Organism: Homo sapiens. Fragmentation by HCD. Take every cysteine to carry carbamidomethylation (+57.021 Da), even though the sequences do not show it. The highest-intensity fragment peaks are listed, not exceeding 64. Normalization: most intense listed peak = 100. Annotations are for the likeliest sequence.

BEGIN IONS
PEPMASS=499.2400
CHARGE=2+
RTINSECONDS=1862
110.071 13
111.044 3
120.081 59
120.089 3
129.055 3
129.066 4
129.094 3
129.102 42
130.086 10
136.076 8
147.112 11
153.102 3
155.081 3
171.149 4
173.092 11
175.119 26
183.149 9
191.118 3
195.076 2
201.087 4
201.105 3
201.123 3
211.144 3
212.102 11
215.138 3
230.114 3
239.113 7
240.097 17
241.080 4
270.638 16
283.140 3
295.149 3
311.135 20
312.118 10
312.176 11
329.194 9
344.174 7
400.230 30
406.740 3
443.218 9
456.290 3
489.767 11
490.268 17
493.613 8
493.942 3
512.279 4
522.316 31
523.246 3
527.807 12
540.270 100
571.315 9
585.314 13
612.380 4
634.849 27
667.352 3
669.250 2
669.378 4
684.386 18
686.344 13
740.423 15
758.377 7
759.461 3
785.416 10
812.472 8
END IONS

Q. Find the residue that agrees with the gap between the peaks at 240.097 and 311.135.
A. They sit 71.038 apart, and that matches alanine (A) (residue mass 71.037).

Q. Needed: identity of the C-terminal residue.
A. Residue: arginine (R).

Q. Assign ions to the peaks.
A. y1 +R (175.12), y2 +H (312.18), y3 +M (443.22), y4 +P (540.27), y4++ (270.64), y5++ +F (344.17), y6 +A (758.38), b2 +(-17.03)-QQ (240.10), b3 +A (311.14), y2-NH3 (295.15), y4-NH3 (523.25), a2 (212.10), a3 (283.14), imm. H (110.07), imm. F (120.08)

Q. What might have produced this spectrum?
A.
1) (-17.03)-QQAFPMHR (90%)

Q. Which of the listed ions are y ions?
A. y1, y2, y3, y4, y5 and y6.